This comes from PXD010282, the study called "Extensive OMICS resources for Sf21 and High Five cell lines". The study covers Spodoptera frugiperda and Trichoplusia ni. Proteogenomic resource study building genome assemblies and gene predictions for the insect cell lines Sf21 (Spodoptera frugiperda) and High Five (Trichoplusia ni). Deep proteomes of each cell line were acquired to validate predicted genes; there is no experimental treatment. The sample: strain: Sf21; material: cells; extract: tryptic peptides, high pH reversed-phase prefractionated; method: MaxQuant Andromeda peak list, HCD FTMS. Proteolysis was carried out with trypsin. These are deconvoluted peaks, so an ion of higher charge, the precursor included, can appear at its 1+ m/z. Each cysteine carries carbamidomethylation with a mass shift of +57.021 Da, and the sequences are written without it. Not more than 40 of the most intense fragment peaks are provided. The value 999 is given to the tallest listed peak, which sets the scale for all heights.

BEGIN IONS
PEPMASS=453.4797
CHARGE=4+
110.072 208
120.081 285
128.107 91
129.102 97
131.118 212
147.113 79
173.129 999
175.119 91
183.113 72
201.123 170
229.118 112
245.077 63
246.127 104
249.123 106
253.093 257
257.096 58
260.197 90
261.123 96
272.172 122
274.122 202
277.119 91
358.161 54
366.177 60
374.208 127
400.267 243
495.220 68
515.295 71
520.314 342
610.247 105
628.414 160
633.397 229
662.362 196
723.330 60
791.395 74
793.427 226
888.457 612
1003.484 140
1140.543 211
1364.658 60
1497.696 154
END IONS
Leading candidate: SILDELHDPEFDKPR
Confidence in the match: 99%
Alternatives: none
PTMs: none
Formula: C80H123N21O27
Mass error: -0.0 ppm
Share of listed intensity explained: 65%
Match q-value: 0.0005
Residues whose order the peaks leave open: S1-I2, D4-L6, P9-E10
Assignments: 175.119 y1, 272.172 y2, 400.267 y3, 515.295 y4, 662.362 y5, 888.457 y7, 1003.484 y8, 1140.543 y9, 1497.696 y12, 201.123 b2, 1364.658 y11-18, 183.113 b2-18, 173.129 a2, 229.118 internal LD, 245.077 internal DE, 249.123 internal EF-28, 253.093 internal HD, 277.119 internal EF, 358.161 internal LDE, 366.177 internal LHD, 495.220 internal DELH, 110.072 immonium H, 120.081 immonium F